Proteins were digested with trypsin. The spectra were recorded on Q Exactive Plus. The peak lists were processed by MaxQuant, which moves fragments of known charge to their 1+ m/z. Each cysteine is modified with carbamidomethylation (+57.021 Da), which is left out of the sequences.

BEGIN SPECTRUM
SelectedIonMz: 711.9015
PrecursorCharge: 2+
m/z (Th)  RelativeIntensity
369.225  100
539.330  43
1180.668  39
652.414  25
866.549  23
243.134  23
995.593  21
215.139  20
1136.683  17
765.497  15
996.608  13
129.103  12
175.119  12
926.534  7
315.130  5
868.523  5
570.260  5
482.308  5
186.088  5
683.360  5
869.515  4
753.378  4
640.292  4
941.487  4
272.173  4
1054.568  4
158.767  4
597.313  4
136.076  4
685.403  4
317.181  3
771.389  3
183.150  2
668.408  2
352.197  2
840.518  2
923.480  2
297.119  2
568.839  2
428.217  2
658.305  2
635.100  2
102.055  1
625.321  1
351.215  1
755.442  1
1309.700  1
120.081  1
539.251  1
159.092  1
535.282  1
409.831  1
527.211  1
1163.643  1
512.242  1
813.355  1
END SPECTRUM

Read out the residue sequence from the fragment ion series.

Precursor neutral mass is 1421.788 Da (m/z 711.9015, charge state 2+).

From a start of water plus a proton (19.018), the y ions read from the C-terminal end:
y1 175.119: +156.101 = R
y2 272.173: +97.054 = P
y3 369.225: +97.052 = P
y4 482.308: +113.083 = L/I
y5 539.330: +57.022 = G
y6 652.414: +113.084 = L/I
y7 765.497: +113.083 = L/I
y8 866.549: +101.052 = T
y9 995.593: +129.044 = E
y11 1180.668: +185.075 = a mass that would fit A + N, or G + Q
y12 1309.700: +129.032 = E
Step from the last y ion to MH+: 113.10 = L/I

The b series is read from the N-terminus and starts from a proton (1.007):
b2 243.134: +242.127 = a mass that would fit E + L/I, or K + N
b4 428.217: +185.083 = a mass that would fit A + N, or G + Q
b6 658.305: +230.088 = a mass that would fit E + T
b7 771.389: +113.084 = L/I
b9 941.487: +170.098 = a mass that would fit A + V, or G + L/I
b10 1054.568: +113.081 = L/I
Remaining mass between the last b ion and MH+ - H2O: 350.22 = a gap of unknown composition

Sequence with mass gaps: LE[185.083]ETLLGLPPR. Mass does not tell L from I, so L stands for either.

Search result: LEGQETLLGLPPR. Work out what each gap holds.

185.083 Da is GQ, whose residues add up to 185.080.
The peptide's calculated mass is 1421.788 Da.

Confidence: very high, 99%
Explained peaks:
102.055 immonium E
175.119 y1+
186.088 internal-GQ
215.139 a2+
243.134 b2+
272.173 y2+
297.119 internal-EGQ-H2O
315.130 internal-EGQ
351.215 y3-H2O+
352.197 y3-NH3+
369.225 y3+
428.217 b4+
482.308 y4+
539.251 b5-H2O+
539.330 y5+
640.292 b6-H2O+
652.414 y6+
658.305 b6+
753.378 b7-H2O+
765.497 y7+
771.389 b7+
866.549 y8+
923.480 b9-H2O+
941.487 b9+
995.593 y9+
1054.568 b10+
1163.643 y11-NH3+
1180.668 y11+
1309.700 y12+